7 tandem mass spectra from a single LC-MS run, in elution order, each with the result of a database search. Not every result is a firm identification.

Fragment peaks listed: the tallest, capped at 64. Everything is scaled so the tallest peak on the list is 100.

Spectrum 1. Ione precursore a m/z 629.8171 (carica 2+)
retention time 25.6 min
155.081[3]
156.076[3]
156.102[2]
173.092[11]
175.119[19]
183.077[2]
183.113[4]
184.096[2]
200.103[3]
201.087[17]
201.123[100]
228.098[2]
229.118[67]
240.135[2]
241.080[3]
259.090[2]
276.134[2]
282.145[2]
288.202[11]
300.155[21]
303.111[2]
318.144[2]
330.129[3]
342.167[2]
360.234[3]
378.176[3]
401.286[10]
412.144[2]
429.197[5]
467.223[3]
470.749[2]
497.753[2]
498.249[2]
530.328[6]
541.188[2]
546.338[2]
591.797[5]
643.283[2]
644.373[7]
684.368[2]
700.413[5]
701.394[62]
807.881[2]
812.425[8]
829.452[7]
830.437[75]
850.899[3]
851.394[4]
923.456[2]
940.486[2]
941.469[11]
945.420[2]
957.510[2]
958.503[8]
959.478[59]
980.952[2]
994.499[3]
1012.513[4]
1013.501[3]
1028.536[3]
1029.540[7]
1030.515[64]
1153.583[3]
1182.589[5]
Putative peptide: DLAQ(deam)EGNEIIR (prob. 99%)
Measured neutral mass: 1257.620 Da
Assigned peaks:
155.081[3] none
156.076[3] none
156.102[2] none
173.092[11] AQ(deam)-CO internal
175.119[19] y1
183.077[2] none
183.113[4] none
184.096[2] none
200.103[3] none
201.087[17] AQ(deam) internal
201.123[100] a2
228.098[2] none
229.118[67] b2
240.135[2] none
241.080[3] Q(deam)E-H2O internal
259.090[2] Q(deam)E internal
276.134[2] none
282.145[2] b3-H2O
288.202[11] y2
300.155[21] b3
303.111[2] none
318.144[2] none
330.129[3] AQ(deam)E internal
342.167[2] none
360.234[3] none
378.176[3] none
401.286[10] y3
412.144[2] none
429.197[5] b4
467.223[3] none
470.749[2] none
497.753[2] none
498.249[2] none
530.328[6] y4
541.188[2] none
546.338[2] none
591.797[5] none
643.283[2] none
644.373[7] y5
684.368[2] y6-NH3
700.413[5] none
701.394[62] y6
807.881[2] none
812.425[8] y7-H2O
829.452[7] none
830.437[75] y7
850.899[3] none
851.394[4] none
923.456[2] none
940.486[2] none
941.469[11] y8-H2O
945.420[2] none
957.510[2] none
958.503[8] none
959.478[59] y8
980.952[2] none
994.499[3] none
1012.513[4] y9-H2O
1013.501[3] none
1028.536[3] none
1029.540[7] none
1030.515[64] y9
1153.583[3] none
1182.589[5] none

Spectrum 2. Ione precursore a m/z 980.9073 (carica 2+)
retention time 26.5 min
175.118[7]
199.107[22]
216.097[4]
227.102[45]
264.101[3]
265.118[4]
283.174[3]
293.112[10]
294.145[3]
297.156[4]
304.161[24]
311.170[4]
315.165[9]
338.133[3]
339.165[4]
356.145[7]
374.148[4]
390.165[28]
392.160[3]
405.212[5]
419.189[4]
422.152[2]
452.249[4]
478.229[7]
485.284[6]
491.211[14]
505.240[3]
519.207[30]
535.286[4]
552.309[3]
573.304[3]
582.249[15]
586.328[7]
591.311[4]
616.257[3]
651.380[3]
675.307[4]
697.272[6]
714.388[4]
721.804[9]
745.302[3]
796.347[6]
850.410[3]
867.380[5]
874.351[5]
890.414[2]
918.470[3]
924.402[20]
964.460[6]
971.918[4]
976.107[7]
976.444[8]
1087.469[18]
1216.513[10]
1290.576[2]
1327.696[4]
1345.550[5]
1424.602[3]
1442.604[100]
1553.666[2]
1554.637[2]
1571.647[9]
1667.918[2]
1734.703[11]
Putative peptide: PEYEPEEYGAVDYDER (prob. 99%)
Measured neutral mass: 1959.800 Da
Assigned peaks:
175.118[7] y1
199.107[22] a2
216.097[4] none
227.102[45] b2
264.101[3] none
265.118[4] EY-CO internal
283.174[3] none
293.112[10] EY internal
294.145[3] none
297.156[4] none
304.161[24] y2
311.170[4] none
315.165[9] none
338.133[3] EPE-H2O internal
339.165[4] none
356.145[7] EPE internal
374.148[4] none
390.165[28] b3
392.160[3] none
405.212[5] none
419.189[4] y3
422.152[2] EYE internal
452.249[4] none
478.229[7] none
485.284[6] none
491.211[14] a4
505.240[3] none
519.207[30] b4
535.286[4] none
552.309[3] none
573.304[3] none
582.249[15] y4
586.328[7] none
591.311[4] none
616.257[3] b5
651.380[3] none
675.307[4] none
697.272[6] y5
714.388[4] none
721.804[9] y12²⁺
745.302[3] b6
796.347[6] y6
850.410[3] none
867.380[5] y7
874.351[5] b7
890.414[2] none
918.470[3] none
924.402[20] y8
964.460[6] none
971.918[4] none
976.107[7] none
976.444[8] none
1087.469[18] y9
1216.513[10] y10
1290.576[2] none
1327.696[4] none
1345.550[5] y11
1424.602[3] y12-H2O
1442.604[100] y12
1553.666[2] none
1554.637[2] y13-NH3
1571.647[9] y13
1667.918[2] none
1734.703[11] y14

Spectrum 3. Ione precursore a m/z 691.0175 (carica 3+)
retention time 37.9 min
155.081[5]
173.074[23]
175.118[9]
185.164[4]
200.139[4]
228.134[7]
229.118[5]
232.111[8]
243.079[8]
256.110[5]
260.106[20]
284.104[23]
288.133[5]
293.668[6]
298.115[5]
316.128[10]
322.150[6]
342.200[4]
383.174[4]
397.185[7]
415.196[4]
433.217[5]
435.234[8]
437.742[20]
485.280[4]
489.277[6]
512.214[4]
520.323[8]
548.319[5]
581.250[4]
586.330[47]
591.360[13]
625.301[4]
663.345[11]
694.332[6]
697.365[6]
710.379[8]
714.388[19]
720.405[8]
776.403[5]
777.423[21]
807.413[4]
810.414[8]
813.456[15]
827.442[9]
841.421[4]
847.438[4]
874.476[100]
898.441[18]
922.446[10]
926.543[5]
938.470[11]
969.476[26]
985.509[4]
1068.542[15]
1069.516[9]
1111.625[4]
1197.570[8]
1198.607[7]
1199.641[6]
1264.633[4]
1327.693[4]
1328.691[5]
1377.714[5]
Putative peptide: VC(cam)PSHILN(deam)FQPGEAFVVR (prob. 98%)
Measured neutral mass: 2070.031 Da
Assigned peaks:
155.081[5] none
173.074[23] none
175.118[9] y1
185.164[4] none
200.139[4] none
228.134[7] none
229.118[5] none
232.111[8] a2
243.079[8] none
256.110[5] none
260.106[20] b2
284.104[23] none
288.133[5] none
293.668[6] none
298.115[5] none
316.128[10] none
322.150[6] PSH internal
342.200[4] ILN(deam) internal
383.174[4] none
397.185[7] none
415.196[4] none
433.217[5] none
435.234[8] PSHI internal
437.742[20] y8²⁺
485.280[4] none
489.277[6] none
512.214[4] none
520.323[8] y4
548.319[5] PSHIL internal
581.250[4] b5
586.330[47] none
591.360[13] y5
625.301[4] none
663.345[11] PSHILN(deam) internal
694.332[6] b6
697.365[6] none
710.379[8] none
714.388[19] none
720.405[8] y6
776.403[5] none
777.423[21] y7
807.413[4] b7
810.414[8] none
813.456[15] none
827.442[9] none
841.421[4] none
847.438[4] none
874.476[100] y8
898.441[18] none
922.446[10] b8
926.543[5] none
938.470[11] none
969.476[26] none
985.509[4] y9-NH3
1068.542[15] none
1069.516[9] b9
1111.625[4] none
1197.570[8] b10
1198.607[7] none
1199.641[6] none
1264.633[4] y11
1327.693[4] none
1328.691[5] none
1377.714[5] y12

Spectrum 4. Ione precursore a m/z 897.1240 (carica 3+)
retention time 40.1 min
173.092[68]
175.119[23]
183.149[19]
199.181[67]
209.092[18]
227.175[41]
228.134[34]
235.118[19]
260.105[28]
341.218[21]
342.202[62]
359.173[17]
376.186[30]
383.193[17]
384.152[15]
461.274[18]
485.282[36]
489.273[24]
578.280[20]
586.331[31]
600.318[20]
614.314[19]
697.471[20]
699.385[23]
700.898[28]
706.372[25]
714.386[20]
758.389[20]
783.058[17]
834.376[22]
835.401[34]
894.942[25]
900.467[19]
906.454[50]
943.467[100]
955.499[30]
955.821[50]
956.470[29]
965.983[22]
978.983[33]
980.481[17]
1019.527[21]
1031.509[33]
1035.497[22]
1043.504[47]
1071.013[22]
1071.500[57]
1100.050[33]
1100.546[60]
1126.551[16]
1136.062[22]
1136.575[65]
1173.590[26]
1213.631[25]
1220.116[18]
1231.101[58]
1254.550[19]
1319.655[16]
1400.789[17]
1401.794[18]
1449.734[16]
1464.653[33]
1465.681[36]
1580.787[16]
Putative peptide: LLDFLEAPHAMTSELLAEKEQSSK at M+2 (prob. 99%)
Measured neutral mass: 2688.350 Da (M+2 peak)
Assigned peaks:
173.092[68] none
175.119[23] none
183.149[19] none
199.181[67] a2
209.092[18] none
227.175[41] b2
228.134[34] none
235.118[19] none
260.105[28] none
341.218[21] none
342.202[62] b3
359.173[17] none
376.186[30] LDF internal
383.193[17] none
384.152[15] none
461.274[18] a4
485.282[36] none
489.273[24] b4
578.280[20] y5
586.331[31] none
600.318[20] none
614.314[19] none
697.471[20] none
699.385[23] none
700.898[28] none
706.372[25] y6
714.386[20] none
758.389[20] none
783.058[17] none
834.376[22] none
835.401[34] y7
894.942[25] y16²⁺
900.467[19] none
906.454[50] y8
943.467[100] y17²⁺
955.499[30] none
955.821[50] none
956.470[29] none
965.983[22] none
978.983[33] y18²⁺
980.481[17] none
1019.527[21] y9
1031.509[33] none
1035.497[22] none
1043.504[47] y19²⁺
1071.013[22] none
1071.500[57] none
1100.050[33] y20²⁺
1100.546[60] y20²⁺ 13C
1126.551[16] none
1136.062[22] none
1136.575[65] none
1173.590[26] y21²⁺
1213.631[25] none
1220.116[18] none
1231.101[58] y22²⁺
1254.550[19] none
1319.655[16] none
1400.789[17] none
1401.794[18] none
1449.734[16] y13
1464.653[33] none
1465.681[36] none
1580.787[16] y14

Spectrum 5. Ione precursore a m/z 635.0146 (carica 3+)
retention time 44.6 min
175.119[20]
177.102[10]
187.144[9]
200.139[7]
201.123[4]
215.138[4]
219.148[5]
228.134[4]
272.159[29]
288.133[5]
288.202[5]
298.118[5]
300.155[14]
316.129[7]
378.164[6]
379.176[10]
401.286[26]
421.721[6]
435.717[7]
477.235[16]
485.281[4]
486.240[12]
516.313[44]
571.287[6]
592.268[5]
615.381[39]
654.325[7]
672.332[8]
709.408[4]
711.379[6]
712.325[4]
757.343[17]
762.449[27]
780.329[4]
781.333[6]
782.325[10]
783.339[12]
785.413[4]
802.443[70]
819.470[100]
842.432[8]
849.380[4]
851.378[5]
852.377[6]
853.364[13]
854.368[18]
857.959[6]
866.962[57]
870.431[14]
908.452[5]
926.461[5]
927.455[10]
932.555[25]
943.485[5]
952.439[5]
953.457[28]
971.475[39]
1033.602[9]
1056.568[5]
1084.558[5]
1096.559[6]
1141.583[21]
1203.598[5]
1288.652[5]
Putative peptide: (cam)-LEGERDITLGFVDLLR (prob. 75%)
Measured neutral mass: 1902.022 Da
Assigned peaks:
175.119[20] y1
177.102[10] none
187.144[9] IT-CO internal
200.139[7] none
201.123[4] none
215.138[4] IT internal
219.148[5] none
228.134[4] none
272.159[29] a2
288.133[5] none
288.202[5] y2
298.118[5] none
300.155[14] b2
316.129[7] none
378.164[6] none
379.176[10] b6²⁺
401.286[26] y3
421.721[6] none
435.717[7] b7²⁺
477.235[16] b8-H2O²⁺
485.281[4] none
486.240[12] b8²⁺
516.313[44] y4
571.287[6] none
592.268[5] none
615.381[39] y5
654.325[7] none
672.332[8] none
709.408[4] y12²⁺
711.379[6] none
712.325[4] none
757.343[17] b6
762.449[27] y6
780.329[4] none
781.333[6] none
782.325[10] none
783.339[12] none
785.413[4] none
802.443[70] y14²⁺
819.470[100] y7
842.432[8] a7
849.380[4] none
851.378[5] none
852.377[6] none
853.364[13] none
854.368[18] none
857.959[6] y15-H2O²⁺
866.962[57] y15²⁺
870.431[14] b7
908.452[5] none
926.461[5] none
927.455[10] none
932.555[25] y8
943.485[5] a8
952.439[5] none
953.457[28] none
971.475[39] b8
1033.602[9] y9
1056.568[5] a9
1084.558[5] b9
1096.559[6] none
1141.583[21] b10
1203.598[5] none
1288.652[5] b11

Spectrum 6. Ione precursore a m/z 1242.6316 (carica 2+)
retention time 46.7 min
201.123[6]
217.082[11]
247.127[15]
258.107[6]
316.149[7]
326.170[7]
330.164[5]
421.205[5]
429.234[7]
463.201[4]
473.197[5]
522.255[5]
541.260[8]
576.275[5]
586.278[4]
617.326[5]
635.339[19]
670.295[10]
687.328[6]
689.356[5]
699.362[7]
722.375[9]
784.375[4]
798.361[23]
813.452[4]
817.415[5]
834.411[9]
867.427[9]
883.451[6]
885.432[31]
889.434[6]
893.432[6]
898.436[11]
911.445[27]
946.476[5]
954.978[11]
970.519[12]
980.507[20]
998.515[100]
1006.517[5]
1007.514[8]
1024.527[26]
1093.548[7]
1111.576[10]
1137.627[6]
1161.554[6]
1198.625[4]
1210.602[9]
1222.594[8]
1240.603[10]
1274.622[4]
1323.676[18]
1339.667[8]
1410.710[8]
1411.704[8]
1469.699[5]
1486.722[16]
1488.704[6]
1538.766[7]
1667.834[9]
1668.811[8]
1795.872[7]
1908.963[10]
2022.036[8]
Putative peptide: KYETLSYLPDLSQEQLLSEVE (prob. 90%)
Measured neutral mass: 2483.249 Da
Assigned peaks:
201.123[6] LS internal
217.082[11] SE internal
247.127[15] y2
258.107[6] QE internal
316.149[7] DLS internal
326.170[7] LPD internal
330.164[5] LSE internal
421.205[5] b3
429.234[7] LSEV internal
463.201[4] y4
473.197[5] SQEQ internal
522.255[5] b4
541.260[8] PDLSQ internal
576.275[5] none
586.278[4] none
617.326[5] b5-H2O
635.339[19] b5
670.295[10] none
687.328[6] none
689.356[5] none
699.362[7] none
722.375[9] b6
784.375[4] none
798.361[23] none
813.452[4] none
817.415[5] y7
834.411[9] b14²⁺
867.427[9] b7-H2O
883.451[6] none
885.432[31] b7
889.434[6] b15-H2O²⁺
893.432[6] none
898.436[11] b15²⁺
911.445[27] none
946.476[5] y8
954.978[11] b16²⁺
970.519[12] a8
980.507[20] b8-H2O
998.515[100] b8
1006.517[5] none
1007.514[8] none
1024.527[26] none
1093.548[7] none
1111.576[10] none
1137.627[6] none
1161.554[6] y10
1198.625[4] none
1210.602[9] b10
1222.594[8] none
1240.603[10] none
1274.622[4] none
1323.676[18] b11
1339.667[8] none
1410.710[8] b12
1411.704[8] b12 13C
1469.699[5] y13-NH3
1486.722[16] y13
1488.704[6] none
1538.766[7] b13
1667.834[9] b14
1668.811[8] none
1795.872[7] b15
1908.963[10] b16
2022.036[8] b17

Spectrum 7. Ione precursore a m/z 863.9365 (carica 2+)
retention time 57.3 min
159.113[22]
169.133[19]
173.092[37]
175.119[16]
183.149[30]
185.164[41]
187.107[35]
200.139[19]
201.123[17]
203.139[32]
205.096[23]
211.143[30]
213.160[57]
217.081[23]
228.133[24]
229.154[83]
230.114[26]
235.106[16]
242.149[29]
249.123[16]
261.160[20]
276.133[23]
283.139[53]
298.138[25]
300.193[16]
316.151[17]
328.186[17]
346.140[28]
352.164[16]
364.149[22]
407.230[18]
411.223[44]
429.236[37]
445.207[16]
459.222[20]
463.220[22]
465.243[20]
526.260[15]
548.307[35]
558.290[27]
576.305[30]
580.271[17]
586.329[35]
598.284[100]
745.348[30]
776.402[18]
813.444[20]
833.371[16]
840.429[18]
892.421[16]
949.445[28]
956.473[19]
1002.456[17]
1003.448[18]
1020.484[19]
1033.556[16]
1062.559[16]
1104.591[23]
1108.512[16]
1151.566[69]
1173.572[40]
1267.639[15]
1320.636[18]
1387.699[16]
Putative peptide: IVDTFPGQSIDFFGAL (prob. 90%)
Measured neutral mass: 1725.858 Da
Assigned peaks:
159.113[22] none
169.133[19] none
173.092[37] none
175.119[16] none
183.149[30] none
185.164[41] a2
187.107[35] none
200.139[19] none
201.123[17] none
203.139[32] y2
205.096[23] none
211.143[30] none
213.160[57] b2
217.081[23] none
228.133[24] none
229.154[83] none
230.114[26] none
235.106[16] none
242.149[29] y3-H2O
249.123[16] none
261.160[20] none
276.133[23] FGA internal
283.139[53] PGQ internal
298.138[25] VDT-H2O internal
300.193[16] a3
316.151[17] VDT internal
328.186[17] b3
346.140[28] DTF-H2O internal
352.164[16] FFG internal
364.149[22] DTF internal
407.230[18] y4
411.223[44] b4-H2O
429.236[37] b4
445.207[16] none
459.222[20] none
463.220[22] VDTF internal
465.243[20] none
526.260[15] none
548.307[35] a5
558.290[27] b5-H2O
576.305[30] b5
580.271[17] none
586.329[35] none
598.284[100] PGQSID internal
745.348[30] none
776.402[18] none
813.444[20] none
833.371[16] none
840.429[18] b8-H2O
892.421[16] none
949.445[28] none
956.473[19] none
1002.456[17] none
1003.448[18] none
1020.484[19] none
1033.556[16] none
1062.559[16] none
1104.591[23] none
1108.512[16] none
1151.566[69] y11
1173.572[40] b11
1267.639[15] none
1320.636[18] b12
1387.699[16] none

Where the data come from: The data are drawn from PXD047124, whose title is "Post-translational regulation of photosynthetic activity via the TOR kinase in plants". The material is from Nicotiana benthamiana. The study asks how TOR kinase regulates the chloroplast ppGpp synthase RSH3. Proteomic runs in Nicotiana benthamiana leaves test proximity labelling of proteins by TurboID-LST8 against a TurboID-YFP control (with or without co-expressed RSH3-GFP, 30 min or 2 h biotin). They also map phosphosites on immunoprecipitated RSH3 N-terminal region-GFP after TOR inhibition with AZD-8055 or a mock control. Experimental condition: material: leaf; treatment: AZD-8055 (TOR inhibitor); dose: 10 µM. The digesting enzyme was trypsin. Fragment spectra were generated by HCD and measured on Q Exactive.